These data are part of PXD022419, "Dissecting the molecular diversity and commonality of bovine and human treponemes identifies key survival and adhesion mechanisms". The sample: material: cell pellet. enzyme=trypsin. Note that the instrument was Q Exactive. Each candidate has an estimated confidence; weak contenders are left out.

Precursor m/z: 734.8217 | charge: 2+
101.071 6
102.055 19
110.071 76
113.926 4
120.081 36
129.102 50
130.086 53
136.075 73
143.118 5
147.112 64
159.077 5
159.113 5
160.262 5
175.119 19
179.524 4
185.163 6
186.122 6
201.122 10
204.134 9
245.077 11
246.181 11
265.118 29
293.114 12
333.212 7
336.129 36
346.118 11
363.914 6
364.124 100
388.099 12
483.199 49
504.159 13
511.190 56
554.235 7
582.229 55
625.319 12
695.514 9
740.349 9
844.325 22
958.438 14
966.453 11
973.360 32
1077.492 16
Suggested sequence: [Gln->pyro-Glu]-QDHFAFDEYSVK [near certain]
Formula: C68H89N15O22 | Calculated mass: 1467.6307 Da | Share of listed intensity explained: 85%
Ion assignments: {"147.112": "y1", "246.181": "y2", "333.212": "y3", "625.319": "y5", "740.349": "y6", "958.438": "y8", "364.124": "b3", "511.190": "b4", "582.229": "b5", "844.325": "b7", "973.360": "b8", "129.102": "y1-18", "130.086": "y1-17", "346.118": "b3-18", "336.129": "a3", "483.199": "a4", "554.235": "a5", "245.077": "int DE", "265.118": "int EY-28", "293.114": "int EY", "101.071": "imm. Q", "102.055": "imm. E", "110.071": "imm. H", "120.081": "imm. F", "136.075": "imm. Y"}